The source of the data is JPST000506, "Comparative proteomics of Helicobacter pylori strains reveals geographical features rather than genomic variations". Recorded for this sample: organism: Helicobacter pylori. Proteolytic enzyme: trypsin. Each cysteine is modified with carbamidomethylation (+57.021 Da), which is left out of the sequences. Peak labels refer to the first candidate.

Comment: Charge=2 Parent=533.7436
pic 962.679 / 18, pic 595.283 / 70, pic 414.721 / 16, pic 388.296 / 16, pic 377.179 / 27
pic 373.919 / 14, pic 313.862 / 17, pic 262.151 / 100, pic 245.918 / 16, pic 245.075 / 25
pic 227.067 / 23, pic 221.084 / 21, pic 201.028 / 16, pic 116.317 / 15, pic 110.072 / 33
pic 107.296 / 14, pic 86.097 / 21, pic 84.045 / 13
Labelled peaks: 262.151 = y2 +SR | 377.179 = y3 +D | 595.283 = y5 +FA | 245.075 = b2 +ED | 227.067 = b2-18 | 84.045 = immonium E-18
Putative peptide: EDVQFADSR 0.99
PTMs: none
Mass error: -0.1 ppm
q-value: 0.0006
Protein: Urease subunit beta (ureB, P69996)
Residues the ladder does not order: E1-D2, V3-Q4, F5-A6, S8-R9